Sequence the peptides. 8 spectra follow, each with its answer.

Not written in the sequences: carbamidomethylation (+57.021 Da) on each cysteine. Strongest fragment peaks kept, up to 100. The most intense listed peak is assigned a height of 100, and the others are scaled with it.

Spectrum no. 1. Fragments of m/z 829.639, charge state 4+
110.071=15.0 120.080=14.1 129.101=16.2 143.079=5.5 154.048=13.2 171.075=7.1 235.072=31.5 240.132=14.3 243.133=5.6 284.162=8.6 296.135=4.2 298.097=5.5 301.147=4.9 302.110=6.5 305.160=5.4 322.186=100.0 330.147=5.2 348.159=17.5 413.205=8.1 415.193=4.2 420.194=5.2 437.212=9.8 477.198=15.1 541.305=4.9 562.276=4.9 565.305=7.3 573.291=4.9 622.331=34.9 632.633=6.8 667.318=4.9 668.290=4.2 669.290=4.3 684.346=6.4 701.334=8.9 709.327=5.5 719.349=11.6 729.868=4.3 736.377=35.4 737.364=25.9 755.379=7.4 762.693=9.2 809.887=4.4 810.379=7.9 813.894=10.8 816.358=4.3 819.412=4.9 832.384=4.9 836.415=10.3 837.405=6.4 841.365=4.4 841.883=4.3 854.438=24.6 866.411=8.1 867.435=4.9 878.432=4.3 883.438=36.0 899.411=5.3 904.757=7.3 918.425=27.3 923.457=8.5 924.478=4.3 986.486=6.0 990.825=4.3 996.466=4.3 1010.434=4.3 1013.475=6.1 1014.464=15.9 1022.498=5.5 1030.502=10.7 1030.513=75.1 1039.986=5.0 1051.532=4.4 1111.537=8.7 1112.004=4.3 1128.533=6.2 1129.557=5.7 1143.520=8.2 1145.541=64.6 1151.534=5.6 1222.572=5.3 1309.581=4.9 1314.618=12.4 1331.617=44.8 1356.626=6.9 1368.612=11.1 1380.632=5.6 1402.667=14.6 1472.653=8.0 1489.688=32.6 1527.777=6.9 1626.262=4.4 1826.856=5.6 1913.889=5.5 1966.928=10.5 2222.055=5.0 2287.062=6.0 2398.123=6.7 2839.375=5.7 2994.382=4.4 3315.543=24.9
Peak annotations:
322.186	y2
1030.513	y8
1145.541	y9
1331.617	y10
883.438	y7
736.377	y6
622.331	y5
1489.688	y12
235.072	b2
918.425	b8
3315.543	p
348.159	b3
477.198	b4
110.071	immonium H
1402.667	y11
120.080	immonium F
719.349	y6-NH3
1966.928	b18-H2O
437.212	y3
762.693	b20+++
284.162	b3-CH4SO
1143.520	b20++
413.205	b4-CH4SO
866.411	y7-NH3
1472.653	y12-NH3
565.305	y4
2398.123	y20
684.346	b6-H2O
1013.475	y8-NH3
2839.375	y24
243.133	LE internal
1826.856	b16
298.097	CH internal
1913.889	b17
305.160	y2-NH3
330.147	b3-H2O
420.194	y3-NH3
809.887	b14++
2994.382	b26
729.868	b13++
296.135	HAS internal
415.193	NGKD internal
Proposed sequence: SM[+15.9949]LEKPTDGREVVCHASAWDFFNGKDFR
Assignment confidence: near certain

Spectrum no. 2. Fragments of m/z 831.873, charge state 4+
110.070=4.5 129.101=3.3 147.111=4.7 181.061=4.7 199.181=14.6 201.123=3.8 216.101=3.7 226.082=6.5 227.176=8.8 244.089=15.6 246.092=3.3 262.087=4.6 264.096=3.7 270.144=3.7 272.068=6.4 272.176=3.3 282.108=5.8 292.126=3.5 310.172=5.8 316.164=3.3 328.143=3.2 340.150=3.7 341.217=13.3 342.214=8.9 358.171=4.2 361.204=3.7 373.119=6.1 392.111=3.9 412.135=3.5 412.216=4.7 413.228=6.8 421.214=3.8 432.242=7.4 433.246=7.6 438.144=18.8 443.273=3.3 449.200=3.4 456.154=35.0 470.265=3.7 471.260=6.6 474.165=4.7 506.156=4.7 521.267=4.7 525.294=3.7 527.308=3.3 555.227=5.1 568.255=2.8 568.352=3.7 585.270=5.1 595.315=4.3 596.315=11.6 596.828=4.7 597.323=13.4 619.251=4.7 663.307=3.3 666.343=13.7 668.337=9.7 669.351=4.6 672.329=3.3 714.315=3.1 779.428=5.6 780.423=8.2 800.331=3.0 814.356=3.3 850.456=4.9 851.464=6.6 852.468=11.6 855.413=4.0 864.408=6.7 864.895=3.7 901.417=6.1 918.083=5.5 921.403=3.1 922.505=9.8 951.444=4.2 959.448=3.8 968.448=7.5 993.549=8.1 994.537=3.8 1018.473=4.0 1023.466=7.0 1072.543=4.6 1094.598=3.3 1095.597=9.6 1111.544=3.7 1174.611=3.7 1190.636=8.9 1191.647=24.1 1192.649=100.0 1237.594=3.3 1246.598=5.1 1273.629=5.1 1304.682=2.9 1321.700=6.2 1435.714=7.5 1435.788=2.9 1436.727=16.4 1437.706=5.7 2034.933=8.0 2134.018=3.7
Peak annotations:
456.154	b4-H2O
668.337	y5-CH4SO
2034.933	y16
968.448	y15++
1023.466	y7
272.068	b2
373.119	b3
310.172	y2
918.083	y22+++
1273.629	y9
585.270	y4
555.227	b5-H2O
147.111	y1
474.165	b4
1072.543	y8-CH4SO
110.070	immonium H
1018.473	y25+++
421.214	y3-NH3
959.448	y15-H2O++
2134.018	y17
129.101	y1-H2O
Proposed sequence: [-17.0265]-QCTTVNM[+15.9949]EDLVVAHHEMGHIQYFM[+15.9949]QYK
Assignment confidence: very likely

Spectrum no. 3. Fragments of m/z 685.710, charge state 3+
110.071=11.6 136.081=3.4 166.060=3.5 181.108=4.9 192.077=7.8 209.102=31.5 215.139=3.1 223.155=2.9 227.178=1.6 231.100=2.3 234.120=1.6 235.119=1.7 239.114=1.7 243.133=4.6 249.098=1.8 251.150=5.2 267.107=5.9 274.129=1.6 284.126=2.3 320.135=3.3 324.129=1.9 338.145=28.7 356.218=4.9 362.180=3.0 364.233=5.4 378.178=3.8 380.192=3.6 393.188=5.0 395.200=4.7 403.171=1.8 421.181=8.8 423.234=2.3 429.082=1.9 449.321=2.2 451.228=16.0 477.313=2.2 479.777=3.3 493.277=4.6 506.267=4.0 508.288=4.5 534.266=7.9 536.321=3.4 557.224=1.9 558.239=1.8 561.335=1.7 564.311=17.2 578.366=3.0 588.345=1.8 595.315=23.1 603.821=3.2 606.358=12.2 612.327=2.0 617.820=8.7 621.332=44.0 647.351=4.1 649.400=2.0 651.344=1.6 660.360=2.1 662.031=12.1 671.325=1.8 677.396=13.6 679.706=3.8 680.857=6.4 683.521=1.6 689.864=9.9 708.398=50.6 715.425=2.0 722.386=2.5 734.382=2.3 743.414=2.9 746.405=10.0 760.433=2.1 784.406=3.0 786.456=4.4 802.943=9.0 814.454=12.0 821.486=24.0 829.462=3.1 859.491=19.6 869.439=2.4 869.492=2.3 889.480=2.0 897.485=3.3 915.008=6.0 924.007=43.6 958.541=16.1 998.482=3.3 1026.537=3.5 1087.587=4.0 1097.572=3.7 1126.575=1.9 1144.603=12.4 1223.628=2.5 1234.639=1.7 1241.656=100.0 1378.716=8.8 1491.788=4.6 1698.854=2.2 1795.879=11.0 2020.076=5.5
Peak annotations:
1241.656	y11
708.398	y6
621.332	y11++
924.007	y16++
209.102	b2
338.145	b3
821.486	y7
595.315	y5
859.491	y15++
564.311	b5
958.541	y8
451.228	b4
677.396	b6
1144.603	y10
662.031	y17+++
814.454	b7
110.071	immonium H
746.405	y13++
689.864	y12++
802.943	y14++
421.181	HPGE internal
1378.716	y12
617.820	b11++
534.266	PGEHI internal
680.857	y12-H2O++
915.008	y16-H2O++
267.107	HE internal
364.233	ILH internal
251.150	LH internal
181.108	a2
356.218	ELI internal
395.200	y3
1491.788	y13
243.133	EL internal
493.277	HELI internal
508.288	y4
786.456	a7
647.351	PGEHII internal
1087.587	y9
679.706	p-H2O+++
378.178	y3-NH3
1097.572	b10
380.192	HEL internal
479.777	y8++
320.135	b3-H2O
215.139	EL-CO internal
362.180	HEL-H2O internal
223.155	LH-CO internal
423.234	a4
477.313	LILH internal
612.327	y11-H2O++
649.400	a6
324.129	GEH internal
249.098	HE-H2O internal
1234.639	b11
235.119	HP internal
239.114	HE-CO internal
Proposed sequence: AHELILHPGEHIISIYGR
Assignment confidence: near certain

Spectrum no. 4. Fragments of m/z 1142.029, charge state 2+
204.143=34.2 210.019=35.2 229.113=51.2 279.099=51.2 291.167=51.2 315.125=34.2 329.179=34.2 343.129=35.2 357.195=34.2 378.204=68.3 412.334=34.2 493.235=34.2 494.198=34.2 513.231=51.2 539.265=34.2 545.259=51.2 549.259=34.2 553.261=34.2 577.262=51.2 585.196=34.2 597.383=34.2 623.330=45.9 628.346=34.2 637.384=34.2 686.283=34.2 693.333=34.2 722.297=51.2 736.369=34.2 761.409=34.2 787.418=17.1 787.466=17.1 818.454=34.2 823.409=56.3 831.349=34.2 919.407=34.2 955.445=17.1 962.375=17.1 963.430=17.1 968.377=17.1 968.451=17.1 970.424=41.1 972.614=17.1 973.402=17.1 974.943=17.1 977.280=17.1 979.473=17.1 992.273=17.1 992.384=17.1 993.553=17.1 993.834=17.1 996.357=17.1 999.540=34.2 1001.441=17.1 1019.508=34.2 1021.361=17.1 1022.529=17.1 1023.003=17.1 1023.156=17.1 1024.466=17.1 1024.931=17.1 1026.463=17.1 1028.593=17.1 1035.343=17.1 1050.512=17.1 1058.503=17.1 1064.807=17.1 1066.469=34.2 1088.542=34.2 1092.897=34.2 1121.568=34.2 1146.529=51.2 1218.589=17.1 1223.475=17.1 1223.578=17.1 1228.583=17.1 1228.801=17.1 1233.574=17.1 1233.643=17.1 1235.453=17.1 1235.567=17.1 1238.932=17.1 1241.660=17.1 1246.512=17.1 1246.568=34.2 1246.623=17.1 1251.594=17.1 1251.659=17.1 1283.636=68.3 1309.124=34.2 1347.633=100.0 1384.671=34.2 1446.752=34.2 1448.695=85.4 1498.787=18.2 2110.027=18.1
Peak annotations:
1347.633	y12
1448.695	y13
378.204	y4
1283.636	y12-CH4SO
823.409	y8
291.167	y3
722.297	b7
970.424	y9
736.369	y7
1066.469	y10-NH3
1246.568	y11
1228.583	y11-H2O
Proposed sequence: LDYAGSDLTTYLM[+15.9949]SLMNSSGK
Assignment confidence: very likely

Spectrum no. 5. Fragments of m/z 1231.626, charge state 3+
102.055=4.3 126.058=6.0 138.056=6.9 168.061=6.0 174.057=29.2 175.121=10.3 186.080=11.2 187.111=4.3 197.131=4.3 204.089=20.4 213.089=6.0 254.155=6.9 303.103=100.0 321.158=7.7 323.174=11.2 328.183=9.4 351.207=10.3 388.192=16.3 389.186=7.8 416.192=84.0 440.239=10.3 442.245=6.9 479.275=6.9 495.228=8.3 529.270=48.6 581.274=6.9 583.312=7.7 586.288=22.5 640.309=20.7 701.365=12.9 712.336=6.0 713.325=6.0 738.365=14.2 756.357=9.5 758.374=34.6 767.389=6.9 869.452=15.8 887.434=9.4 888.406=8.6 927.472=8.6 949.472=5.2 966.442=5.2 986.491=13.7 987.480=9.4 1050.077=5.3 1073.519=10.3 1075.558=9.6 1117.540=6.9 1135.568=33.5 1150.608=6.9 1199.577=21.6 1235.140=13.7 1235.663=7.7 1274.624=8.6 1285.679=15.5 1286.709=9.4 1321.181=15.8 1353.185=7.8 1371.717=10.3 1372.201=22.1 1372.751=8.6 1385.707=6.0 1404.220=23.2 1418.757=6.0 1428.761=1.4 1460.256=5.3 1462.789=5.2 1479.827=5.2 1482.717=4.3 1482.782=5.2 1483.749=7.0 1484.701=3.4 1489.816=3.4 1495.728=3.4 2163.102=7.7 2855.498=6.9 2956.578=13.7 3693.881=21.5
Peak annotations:
303.103	b2
416.192	b3
529.270	b4
174.057	b1
586.288	b5
1199.577	y11
388.192	a3
869.452	b8-H2O
2956.578	y28-CH4SO
175.121	y1
756.357	b7-H2O
495.228	y4-NH3
1353.185	y25++
321.158	y2-NH3
2163.102	b20-H2O
2855.498	y27-CH4SO
1460.256	y27++
102.055	immonium E
1495.728	y14-NH3
Proposed sequence: [+42.0106]-MELLGSTLTATYAHPRPTPTSLLPAISTM[+15.9949]ASSYR
Assignment confidence: very likely

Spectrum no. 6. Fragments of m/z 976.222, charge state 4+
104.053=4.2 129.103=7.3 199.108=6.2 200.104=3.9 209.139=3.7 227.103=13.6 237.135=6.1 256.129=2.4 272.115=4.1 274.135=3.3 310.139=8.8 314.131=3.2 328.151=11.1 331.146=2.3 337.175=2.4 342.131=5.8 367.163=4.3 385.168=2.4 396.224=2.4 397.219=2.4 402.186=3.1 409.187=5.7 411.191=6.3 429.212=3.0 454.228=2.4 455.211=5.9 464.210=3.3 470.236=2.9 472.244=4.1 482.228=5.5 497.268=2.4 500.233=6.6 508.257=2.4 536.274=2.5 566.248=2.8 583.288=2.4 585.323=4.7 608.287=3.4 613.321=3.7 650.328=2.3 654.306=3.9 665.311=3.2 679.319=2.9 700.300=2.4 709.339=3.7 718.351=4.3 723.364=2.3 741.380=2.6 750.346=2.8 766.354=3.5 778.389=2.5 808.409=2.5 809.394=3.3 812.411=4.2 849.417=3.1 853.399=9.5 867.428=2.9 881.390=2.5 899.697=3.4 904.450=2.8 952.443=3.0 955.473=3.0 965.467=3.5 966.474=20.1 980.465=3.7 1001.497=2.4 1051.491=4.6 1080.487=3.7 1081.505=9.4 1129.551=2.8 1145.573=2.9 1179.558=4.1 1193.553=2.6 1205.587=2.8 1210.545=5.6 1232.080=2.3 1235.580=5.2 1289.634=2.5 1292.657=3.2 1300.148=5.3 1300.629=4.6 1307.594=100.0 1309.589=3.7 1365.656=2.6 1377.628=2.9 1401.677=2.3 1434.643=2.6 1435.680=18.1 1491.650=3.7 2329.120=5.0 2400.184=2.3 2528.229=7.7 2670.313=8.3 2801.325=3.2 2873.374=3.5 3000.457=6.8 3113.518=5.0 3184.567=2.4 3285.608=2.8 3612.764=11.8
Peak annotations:
1307.594	y11
966.474	y8
1435.680	y12
227.103	PE internal
3612.764	y35
328.151	PET internal
853.399	y7
1081.505	y9
310.139	PET-H2O internal
2670.313	y25
2528.229	y23
3000.457	y29
500.233	PETTA internal
199.108	PE-CO internal
455.211	PEDL internal
342.131	PED internal
1210.545	y10
1300.148	y24++
2329.120	y20
3113.518	y30
718.351	y12++
104.053	immonium M
200.104	GAA internal
654.306	y11++
613.321	PETTAL internal
709.339	y12-H2O++
766.354	y6
809.394	y14-H2O++
665.311	y5
2801.325	y26
3285.608	y32
1129.551	y33+++
566.248	y4
1289.634	b27-NH3++
3184.567	y31
700.300	b7-H2O
2400.184	y21
331.146	GAAM internal
Proposed sequence: ASMPETTALGAAMAAGAAHGVDVWSLKPEDLSTVMMER
Assignment confidence: near certain

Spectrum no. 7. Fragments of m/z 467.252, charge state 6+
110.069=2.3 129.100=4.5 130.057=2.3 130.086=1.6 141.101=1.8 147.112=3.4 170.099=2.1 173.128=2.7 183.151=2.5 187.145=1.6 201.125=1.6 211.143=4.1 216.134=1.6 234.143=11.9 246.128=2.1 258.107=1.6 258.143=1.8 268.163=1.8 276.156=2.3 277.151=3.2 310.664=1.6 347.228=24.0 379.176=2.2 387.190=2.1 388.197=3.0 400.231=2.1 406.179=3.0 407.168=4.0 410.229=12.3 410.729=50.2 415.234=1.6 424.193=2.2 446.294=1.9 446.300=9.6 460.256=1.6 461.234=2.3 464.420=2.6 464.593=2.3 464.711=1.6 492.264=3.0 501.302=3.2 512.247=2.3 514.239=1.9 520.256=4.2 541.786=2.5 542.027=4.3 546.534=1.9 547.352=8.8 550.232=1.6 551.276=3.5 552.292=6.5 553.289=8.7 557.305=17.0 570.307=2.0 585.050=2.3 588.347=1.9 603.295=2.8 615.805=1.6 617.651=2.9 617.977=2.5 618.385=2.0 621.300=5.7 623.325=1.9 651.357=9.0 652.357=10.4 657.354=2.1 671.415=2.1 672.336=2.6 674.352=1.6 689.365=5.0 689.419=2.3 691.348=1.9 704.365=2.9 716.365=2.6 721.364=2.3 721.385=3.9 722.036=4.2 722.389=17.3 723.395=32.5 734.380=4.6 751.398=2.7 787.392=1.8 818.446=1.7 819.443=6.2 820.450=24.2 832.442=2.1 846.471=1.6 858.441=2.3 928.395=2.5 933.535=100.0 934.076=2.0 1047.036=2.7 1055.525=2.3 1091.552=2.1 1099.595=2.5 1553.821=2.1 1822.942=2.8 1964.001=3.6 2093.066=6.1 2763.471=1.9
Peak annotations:
347.228	y3
234.143	y2
446.300	y4
547.352	y5
819.443	y15++
2093.066	b19-NH3
621.300	b6-NH3
734.380	b7-NH3
129.100	y1-H2O
520.256	b5-NH3
407.168	b4-NH3
1964.001	b18-NH3
147.112	y1
406.179	b4-H2O
1047.036	b19-NH3++
751.398	b7
464.420	p-NH3^6
689.419	y7
1055.525	b19++
110.069	immonium H
424.193	b4
671.415	y7-H2O
1553.821	b15-NH3
618.385	y6
623.325	b17+++
818.446	y8
310.664	b6-H2O++
460.256	b9-H2O++
130.086	y1-NH3
216.134	y2-H2O
Proposed sequence: QGTHITIVSHSRPVGHCLEAATVLSK
Assignment confidence: very likely

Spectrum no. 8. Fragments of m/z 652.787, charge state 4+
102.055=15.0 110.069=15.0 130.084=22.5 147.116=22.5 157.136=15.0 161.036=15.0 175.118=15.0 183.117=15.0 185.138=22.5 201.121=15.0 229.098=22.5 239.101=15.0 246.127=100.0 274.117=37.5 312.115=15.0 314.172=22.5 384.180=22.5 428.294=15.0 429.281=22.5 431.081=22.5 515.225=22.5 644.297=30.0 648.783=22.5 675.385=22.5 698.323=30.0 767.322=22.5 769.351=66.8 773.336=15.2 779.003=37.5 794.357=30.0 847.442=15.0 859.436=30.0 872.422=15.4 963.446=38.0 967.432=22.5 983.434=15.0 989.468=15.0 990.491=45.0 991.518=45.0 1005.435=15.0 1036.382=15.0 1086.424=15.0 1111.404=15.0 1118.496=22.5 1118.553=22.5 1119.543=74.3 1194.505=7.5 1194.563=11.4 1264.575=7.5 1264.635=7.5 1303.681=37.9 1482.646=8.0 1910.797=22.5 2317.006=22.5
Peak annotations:
246.127	a2
769.351	y7
963.446	y9
274.117	b2
779.003	y21+++
698.323	y6
130.084	y1-NH3
967.432	y17++
1910.797	b17
2317.006	y21-H2O
102.055	immonium E
110.069	immonium H
1264.575	y12
Proposed sequence: CLQDSAHCDKETSLGHAEGSFMK
Assignment confidence: very likely

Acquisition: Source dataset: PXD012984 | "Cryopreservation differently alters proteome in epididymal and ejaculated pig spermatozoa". Organism: Sus scrofa domesticus. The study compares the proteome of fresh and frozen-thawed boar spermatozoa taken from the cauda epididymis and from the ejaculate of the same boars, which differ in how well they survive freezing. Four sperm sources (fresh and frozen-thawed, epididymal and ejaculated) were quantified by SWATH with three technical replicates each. Sperm pellets extracted in urea/thiourea/CHAPS buffer, cleaned by 1D SDS-PAGE, in-gel trypsin digestion; nanoLC C18 180 min gradient on TripleTOF 5600, data-dependent acquisition for the spectral library and SWATH for quantification. The sample: material: spermatozoa. The proteins underwent trypsin digestion. Note that the instrument was TripleTOF 5600.